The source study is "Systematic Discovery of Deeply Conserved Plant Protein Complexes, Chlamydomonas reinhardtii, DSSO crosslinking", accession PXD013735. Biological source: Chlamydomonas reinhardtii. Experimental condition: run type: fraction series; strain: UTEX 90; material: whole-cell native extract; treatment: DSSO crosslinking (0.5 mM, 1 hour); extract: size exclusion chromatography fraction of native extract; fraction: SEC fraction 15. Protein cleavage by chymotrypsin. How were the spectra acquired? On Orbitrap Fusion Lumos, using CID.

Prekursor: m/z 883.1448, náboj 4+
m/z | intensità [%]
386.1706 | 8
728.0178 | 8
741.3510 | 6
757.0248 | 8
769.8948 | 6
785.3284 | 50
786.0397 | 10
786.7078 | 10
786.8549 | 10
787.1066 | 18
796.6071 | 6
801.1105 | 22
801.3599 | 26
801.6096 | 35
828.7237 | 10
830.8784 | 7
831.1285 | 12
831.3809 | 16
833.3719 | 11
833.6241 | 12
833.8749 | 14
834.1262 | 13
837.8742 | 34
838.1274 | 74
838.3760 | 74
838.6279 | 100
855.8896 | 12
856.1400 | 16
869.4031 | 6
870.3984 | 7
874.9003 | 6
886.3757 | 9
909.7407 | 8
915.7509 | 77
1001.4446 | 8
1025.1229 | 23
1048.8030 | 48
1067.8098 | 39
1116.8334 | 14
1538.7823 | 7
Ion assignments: 386.1706 (y3), 785.3284 (y7), 886.3757 (y8), 869.4031 (b16++), 728.0178 (b21+++), 757.0248 (b22+++), 786.0397 (b23+++), 828.7237 (b24+++), 915.7509 (b26+++), 1001.4446 (b28+++), 1025.1229 (b29+++), 1048.8030 (b30+++), 1067.8098 (b31+++), 1116.8334 (b32+++)
Sequence: SRYGGELC(+57.02)TKC(+57.02)PAGTVASKTGSSQC(+57.02)TPC(+57.02)AAGFY
Posterior probability: 0.90
Mods: carbamidomethylation on C8, carbamidomethylation on C11, carbamidomethylation on C25 and carbamidomethylation on C28
Chemical formula: C146H229N43O51S4
Precursor mass error: -0.8 ppm
Matched intensity: 36%
Backbone bonds with an ion: 12 of 32
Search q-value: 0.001
Neutral mass: 3528.550 Da